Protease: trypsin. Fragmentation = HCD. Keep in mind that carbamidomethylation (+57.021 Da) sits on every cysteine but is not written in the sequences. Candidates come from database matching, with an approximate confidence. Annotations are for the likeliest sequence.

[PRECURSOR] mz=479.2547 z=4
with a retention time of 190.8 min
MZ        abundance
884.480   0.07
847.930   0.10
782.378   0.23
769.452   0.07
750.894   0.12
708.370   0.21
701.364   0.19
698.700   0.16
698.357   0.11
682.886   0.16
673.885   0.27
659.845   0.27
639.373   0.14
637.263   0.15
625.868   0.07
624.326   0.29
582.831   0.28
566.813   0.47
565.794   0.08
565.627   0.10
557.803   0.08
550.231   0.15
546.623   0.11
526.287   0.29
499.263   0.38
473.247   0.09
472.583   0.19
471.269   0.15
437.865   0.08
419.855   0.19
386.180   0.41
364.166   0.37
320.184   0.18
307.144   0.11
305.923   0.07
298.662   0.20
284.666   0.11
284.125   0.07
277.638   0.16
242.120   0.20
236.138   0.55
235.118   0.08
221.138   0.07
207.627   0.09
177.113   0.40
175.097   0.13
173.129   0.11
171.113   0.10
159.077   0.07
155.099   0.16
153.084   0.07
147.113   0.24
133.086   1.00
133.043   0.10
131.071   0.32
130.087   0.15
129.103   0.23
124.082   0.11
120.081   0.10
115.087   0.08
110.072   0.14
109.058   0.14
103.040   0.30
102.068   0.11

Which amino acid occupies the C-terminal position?
K, lysine.

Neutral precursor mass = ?
M = (m/z − 1.00728) × 4 = 1912.990 Da.

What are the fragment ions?
y1-H2O: 129.103
y1-NH3: 130.087
imm C(cam): 133.043
y1: 147.113
SA internal: 159.077
PAD internal: 284.125
b6^2: 298.662
y2: 307.144
y3: 364.166
b4: 386.180
a5: 471.269
y13^3: 472.583
b5: 499.263
b10^2: 526.287
y5: 550.231
y10-H2O^2: 557.803
y10^2: 566.813
b11^2: 582.831
y11^2: 624.326
y6: 637.263
b12^2: 639.373
y12^2: 659.845
b13-H2O^2: 673.885
b13^2: 682.886
y13^2: 708.370
b8: 782.378

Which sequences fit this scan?
GGDRIPADLRIISAN[Deamidated]GCK (0.99)

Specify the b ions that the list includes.
b4, b5, b6, b8, b10, b11, b12 and b13.

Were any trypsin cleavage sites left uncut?
Count: 2. Location: after R4 and R10.

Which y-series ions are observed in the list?
y1, y2, y3, y5, y6, y10, y11, y12 and y13.